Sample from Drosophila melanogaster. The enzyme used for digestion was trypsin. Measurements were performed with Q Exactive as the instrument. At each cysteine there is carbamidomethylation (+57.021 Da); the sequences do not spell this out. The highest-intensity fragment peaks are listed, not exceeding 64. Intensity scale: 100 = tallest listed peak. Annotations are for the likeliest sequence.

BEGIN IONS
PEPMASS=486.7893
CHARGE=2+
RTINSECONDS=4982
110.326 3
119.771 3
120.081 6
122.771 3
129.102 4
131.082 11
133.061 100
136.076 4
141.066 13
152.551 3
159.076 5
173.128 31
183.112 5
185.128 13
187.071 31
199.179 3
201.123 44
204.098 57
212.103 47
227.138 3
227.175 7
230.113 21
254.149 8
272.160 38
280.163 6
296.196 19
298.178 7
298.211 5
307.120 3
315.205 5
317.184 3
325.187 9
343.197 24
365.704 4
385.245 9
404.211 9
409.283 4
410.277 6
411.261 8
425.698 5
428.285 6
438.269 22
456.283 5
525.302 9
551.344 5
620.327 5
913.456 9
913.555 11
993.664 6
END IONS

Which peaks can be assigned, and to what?
y1 +N at 133.06 | y2 +A at 204.10 | y3 +L at 317.18 | y4 +S at 404.21 | b2 +GT at 159.08 | b3 +A at 230.11 | b4 +L at 343.20 | b5 +L at 456.28 | y2-NH3 at 187.07 | b2-H2O at 141.07 | b3-H2O at 212.10 | b4-H2O at 325.19 | b5-H2O at 438.27 | a2 at 131.08 | a4 at 315.21 | a5 at 428.29 | internal LS-CO at 173.13 | internal LS-H2O at 183.11 | internal AL at 185.13 | internal LL-CO at 199.18 | internal LS at 201.12 | internal LL at 227.18 | internal SLA-H2O at 254.15 | internal SLA at 272.16 | internal ALL at 298.21 | internal LSLA at 385.25

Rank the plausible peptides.
GTALLLSLAN
ID confidence: firm

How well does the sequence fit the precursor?
By calculation the m/z is 486.7898, which means an error of -1.1 ppm.